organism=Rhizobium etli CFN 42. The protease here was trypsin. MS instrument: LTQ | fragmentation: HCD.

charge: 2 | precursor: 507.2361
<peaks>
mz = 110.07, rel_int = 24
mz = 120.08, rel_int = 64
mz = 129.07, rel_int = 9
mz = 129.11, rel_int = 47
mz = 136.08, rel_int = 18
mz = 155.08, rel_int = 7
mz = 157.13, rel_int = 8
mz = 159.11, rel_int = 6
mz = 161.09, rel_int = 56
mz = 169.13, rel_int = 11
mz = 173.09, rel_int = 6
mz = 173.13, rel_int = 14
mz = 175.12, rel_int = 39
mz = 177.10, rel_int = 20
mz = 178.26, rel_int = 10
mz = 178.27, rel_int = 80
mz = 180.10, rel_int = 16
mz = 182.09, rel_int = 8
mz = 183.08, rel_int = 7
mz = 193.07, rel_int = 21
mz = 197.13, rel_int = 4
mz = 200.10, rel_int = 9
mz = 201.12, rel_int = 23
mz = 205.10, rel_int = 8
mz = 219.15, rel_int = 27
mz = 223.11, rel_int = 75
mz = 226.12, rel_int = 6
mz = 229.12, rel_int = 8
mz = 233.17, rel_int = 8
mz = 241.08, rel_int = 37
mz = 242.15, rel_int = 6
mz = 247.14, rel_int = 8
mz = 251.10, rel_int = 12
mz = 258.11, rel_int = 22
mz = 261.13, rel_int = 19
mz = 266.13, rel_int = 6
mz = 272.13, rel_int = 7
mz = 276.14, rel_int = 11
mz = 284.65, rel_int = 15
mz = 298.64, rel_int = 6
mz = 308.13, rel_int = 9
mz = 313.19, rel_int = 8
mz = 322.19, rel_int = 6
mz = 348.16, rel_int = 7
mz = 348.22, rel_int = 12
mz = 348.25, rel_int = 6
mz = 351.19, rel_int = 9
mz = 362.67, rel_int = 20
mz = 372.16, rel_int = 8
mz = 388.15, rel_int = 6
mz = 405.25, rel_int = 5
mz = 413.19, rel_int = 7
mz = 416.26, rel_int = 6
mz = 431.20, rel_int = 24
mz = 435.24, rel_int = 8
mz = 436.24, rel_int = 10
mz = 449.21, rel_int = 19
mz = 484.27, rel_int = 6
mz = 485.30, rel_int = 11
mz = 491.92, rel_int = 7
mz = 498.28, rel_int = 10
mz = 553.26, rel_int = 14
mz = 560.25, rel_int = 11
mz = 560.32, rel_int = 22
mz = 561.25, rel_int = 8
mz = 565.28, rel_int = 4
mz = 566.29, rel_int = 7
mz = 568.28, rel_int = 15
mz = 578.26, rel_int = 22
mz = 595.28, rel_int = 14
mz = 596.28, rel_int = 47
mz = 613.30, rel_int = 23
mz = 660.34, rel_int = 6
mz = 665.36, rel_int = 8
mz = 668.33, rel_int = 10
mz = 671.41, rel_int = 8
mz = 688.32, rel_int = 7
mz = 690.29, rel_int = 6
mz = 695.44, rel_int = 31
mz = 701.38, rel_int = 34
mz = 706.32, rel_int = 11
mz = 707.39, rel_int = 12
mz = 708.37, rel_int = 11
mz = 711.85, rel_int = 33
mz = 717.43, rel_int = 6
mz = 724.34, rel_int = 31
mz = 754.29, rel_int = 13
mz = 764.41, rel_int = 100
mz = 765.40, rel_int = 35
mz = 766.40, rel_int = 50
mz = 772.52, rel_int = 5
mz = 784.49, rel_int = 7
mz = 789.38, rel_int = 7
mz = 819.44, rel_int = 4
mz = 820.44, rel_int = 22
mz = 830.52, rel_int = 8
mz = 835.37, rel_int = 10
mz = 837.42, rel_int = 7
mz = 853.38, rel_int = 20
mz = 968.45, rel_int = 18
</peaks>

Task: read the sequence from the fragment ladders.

The precursor is at m/z 507.2361, its charge is 2+, and its neutral mass is 1012.458 Da.

b series, read from the N-terminus, starting from a proton (1.007):
b2 261.13: +260.12 = a gap, perhaps L/I + M(+15.99), or P + Y
b3 348.16: +87.03 = S
b4 449.21: +101.05 = T
b5 596.28: +147.07 = F
b6 724.34: +128.06 = Q
b7 853.38: +129.04 = E
From the last b ion to the whole peptide (MH+, less water): 142.07 = a mass that would fit A + A

What the steps support is {260.12}STFQE{142.07}; they leave the rest open.

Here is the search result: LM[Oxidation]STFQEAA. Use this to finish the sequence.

- LM[Oxidation]: calculated 260.119, observed 260.12
- AA: calculated 142.074, observed 142.07
Whole peptide: calculated 1012.454 Da, measured 1012.458.

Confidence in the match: 99%
Peak assignments: 120.08: immonium F | 161.09: y2 | 596.28: b5 | 724.34: b6 | 431.20: b4-H2O | 578.26: b5-H2O | 853.38: b7 | 261.13: b2 | 449.21: b4 | 568.28: a5 | 706.32: b6-H2O | 835.37: b7-H2O | 789.38: b7-CH4SO | 348.16: b3 | 272.13: y3-H2O | 660.34: b6-CH4SO | 197.13: b2-CH4SO